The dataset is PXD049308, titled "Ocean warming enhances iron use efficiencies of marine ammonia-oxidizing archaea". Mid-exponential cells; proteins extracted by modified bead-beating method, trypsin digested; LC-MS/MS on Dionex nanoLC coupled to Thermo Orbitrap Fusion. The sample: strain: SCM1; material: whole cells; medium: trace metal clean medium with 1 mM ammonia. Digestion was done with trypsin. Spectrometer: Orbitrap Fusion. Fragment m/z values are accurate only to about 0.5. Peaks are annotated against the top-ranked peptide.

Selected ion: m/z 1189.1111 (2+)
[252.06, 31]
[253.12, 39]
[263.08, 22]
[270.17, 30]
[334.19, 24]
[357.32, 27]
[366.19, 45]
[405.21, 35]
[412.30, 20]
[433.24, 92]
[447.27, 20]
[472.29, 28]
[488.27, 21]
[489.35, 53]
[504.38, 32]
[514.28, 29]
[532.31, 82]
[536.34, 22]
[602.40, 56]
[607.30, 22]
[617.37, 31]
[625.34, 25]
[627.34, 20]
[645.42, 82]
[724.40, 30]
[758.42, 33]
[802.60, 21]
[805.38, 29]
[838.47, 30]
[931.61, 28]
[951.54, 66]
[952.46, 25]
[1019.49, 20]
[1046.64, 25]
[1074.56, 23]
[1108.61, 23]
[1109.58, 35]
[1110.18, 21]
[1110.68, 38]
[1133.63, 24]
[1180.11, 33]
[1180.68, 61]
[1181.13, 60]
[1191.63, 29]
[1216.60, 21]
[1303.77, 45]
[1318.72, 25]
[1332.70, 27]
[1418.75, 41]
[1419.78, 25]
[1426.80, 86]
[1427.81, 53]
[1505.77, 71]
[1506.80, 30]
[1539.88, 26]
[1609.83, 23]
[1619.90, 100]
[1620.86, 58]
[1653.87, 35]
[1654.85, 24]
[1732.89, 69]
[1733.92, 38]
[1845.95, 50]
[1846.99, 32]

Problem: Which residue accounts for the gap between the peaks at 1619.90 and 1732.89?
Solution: For a gap of 112.99, the match is leucine or isoleucine (L/I), with residue mass 113.08.

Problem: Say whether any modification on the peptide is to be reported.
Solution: No modifications to list.

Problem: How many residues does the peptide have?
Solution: Peptide length = 22 residues.

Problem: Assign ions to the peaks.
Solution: 489.35 = y4, 602.40 = y5, 802.60 = y7, 1133.63 = y10, 1303.77 = y12, 1418.75 = y13, 1505.77 = y14, 1619.90 = y15, 1732.89 = y16, 1845.95 = y17, 270.17 = b3, 433.24 = b4, 532.31 = b5, 645.42 = b6, 758.42 = b7, 1074.56 = b10, 357.32 = y3-H2O, 472.29 = y4-NH3, 514.28 = b5-H2O, 627.34 = b6-H2O, 405.21 = a4, 617.37 = a6, 931.61 = y8 or a9, 1046.64 = y9 or a10, 1180.11 = precursor-H2O++, 1419.78 = y13 isotope, 1506.80 = y14 isotope, 1620.86 = y15 isotope, 1733.92 = y16 isotope, 1846.99 = y17 isotope

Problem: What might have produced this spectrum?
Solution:
  PTAYVLLNSDLGSDESIINEVK (near certain)

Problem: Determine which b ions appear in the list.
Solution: b3, b4, b5, b6, b7 and b10.